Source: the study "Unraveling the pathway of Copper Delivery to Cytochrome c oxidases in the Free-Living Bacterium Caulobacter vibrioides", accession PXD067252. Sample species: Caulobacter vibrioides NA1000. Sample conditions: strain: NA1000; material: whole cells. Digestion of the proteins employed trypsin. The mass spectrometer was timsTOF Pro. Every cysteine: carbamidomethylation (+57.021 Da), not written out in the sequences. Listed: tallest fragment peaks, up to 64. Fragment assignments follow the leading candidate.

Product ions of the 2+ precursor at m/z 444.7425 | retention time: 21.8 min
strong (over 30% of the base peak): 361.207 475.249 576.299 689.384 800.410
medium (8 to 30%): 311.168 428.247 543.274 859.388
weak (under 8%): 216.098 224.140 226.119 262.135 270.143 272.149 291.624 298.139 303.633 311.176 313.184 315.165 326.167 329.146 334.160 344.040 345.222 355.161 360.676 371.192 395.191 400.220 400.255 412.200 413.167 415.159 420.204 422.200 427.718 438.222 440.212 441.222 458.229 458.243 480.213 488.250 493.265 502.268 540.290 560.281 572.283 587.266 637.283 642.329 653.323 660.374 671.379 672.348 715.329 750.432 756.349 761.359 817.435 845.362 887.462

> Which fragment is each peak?
262.14 y2; 361.21 y3; 475.25 y4; 576.30 y5; 689.38 y6; 817.44 y7; 313.18 b3; 458.23 y4-NH3; 671.38 y6-H2O; 672.35 y6-NH3; 800.41 y7-NH3; 400.22 y7-H2O^2; 216.10 int TN; 315.17 int TNV; 329.15 int NVD; 428.25 int ITNV

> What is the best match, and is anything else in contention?
1. AQITNVDK: 0.99